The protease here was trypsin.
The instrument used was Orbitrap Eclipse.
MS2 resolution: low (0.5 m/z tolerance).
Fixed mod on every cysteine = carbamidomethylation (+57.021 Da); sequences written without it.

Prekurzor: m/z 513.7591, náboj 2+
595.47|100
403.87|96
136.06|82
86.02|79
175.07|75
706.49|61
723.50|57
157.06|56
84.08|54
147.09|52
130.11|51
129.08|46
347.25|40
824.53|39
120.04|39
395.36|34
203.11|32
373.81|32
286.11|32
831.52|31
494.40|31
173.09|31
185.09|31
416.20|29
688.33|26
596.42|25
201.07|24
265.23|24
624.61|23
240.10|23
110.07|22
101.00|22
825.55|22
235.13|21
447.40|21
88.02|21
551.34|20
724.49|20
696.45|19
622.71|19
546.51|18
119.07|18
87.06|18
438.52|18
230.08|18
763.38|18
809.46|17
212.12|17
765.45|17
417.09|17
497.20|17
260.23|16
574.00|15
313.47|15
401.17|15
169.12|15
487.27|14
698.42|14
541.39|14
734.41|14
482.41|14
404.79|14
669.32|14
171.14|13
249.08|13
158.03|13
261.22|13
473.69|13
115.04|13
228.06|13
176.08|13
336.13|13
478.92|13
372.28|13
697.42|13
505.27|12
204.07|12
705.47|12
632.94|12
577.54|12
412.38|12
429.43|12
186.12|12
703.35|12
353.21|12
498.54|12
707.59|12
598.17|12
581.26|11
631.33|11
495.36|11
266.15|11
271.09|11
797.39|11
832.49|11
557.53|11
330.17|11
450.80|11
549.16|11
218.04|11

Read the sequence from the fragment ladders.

Neutral mass 1025.504 Da (precursor m/z 513.7591, 2+).

From the C-terminus, the y series, with water plus one proton (19.018) as its origin:
y1 147.09: +128.07 = K/Q
y2 260.23: +113.14 = L/I
y3 347.25: +87.02 = S
y4 494.40: +147.15 = F
y5 595.47: +101.07 = T
y6 723.50: +128.03 = K/Q
y7 824.53: +101.03 = T
Step from the last y ion to MH+: 201.98 = possibly A + M, or D + S, or T + T (order not shown)

The steps fix [gap 201.98]T(K/Q)TFSL(K/Q), where a mass stands for residues that they leave open. L = Leu or Ile.

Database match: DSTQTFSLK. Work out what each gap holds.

201.98: DS, 202.059 by calculation
Total: 1025.503 Da calculated, 1025.504 Da from the precursor.

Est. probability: 99%
Peaks accounted for: 147.09: y1 | 260.23: y2 | 347.25: y3 | 494.40: y4 | 595.47: y5 | 723.50: y6 | 824.53: y7 | 203.11: b2 | 129.08: y1-H2O | 705.47: y6-H2O | 185.09: b2-H2O | 286.11: b3-H2O | 88.02: a1 | 175.07: a2 | 86.02: imm L/I | 120.04: imm F | 495.36: y4 M+1 | 596.42: y5 M+1 | 724.49: y6 M+1 | 825.55: y7 M+1